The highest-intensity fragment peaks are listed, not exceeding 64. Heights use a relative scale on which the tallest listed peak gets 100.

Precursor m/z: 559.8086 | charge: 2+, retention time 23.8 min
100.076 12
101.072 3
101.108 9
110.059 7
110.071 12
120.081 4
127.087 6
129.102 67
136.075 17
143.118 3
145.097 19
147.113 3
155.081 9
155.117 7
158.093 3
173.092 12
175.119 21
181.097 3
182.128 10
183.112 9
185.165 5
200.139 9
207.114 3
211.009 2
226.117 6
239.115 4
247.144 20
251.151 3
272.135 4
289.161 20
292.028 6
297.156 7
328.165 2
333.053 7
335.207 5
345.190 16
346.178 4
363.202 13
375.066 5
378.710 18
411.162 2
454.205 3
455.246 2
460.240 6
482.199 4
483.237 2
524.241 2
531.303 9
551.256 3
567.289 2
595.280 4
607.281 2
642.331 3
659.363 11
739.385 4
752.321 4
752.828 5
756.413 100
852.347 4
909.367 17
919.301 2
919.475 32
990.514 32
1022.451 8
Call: KAYPQAWVR
Estimated confidence: confident, 99%
Competing matches: none
PTMs: none
Elemental formula: C53H79N15O12
Share of listed intensity explained: 51%
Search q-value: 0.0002
From protein: Ribulose bisphosphate carboxylase small subunit (Q8SAQ3)
Residues: 51-59
Residues whose order the peaks leave open: P4-Q5, A6-V8
Peak assignments: 175.119 y1 | 531.303 y4 | 756.413 y6 | 378.710 y6^2+ | 919.475 y7 | 460.240 y7^2+ | 990.514 y8 | 200.139 b2 | 363.202 b3 | 158.093 y1-NH3 | 739.385 y6-NH3 | 182.128 b2-H2O | 183.112 b2-NH3 | 345.190 b3-H2O | 346.178 b3-NH3 | 101.108 a1 | 335.207 a3 | 226.117 PQ internal | 297.156 PQA internal | 483.237 PQAW internal | 101.072 immonium Q | 136.075 immonium Y

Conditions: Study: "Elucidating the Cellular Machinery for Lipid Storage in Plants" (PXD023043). Organism: Nicotiana benthamiana. Conditions of this sample: material: leaf GFP affinity capture eluate; extract: GFP-Trap pull-down, in-gel trypsin digest. Protease used: trypsin. Instrument | Q Exactive.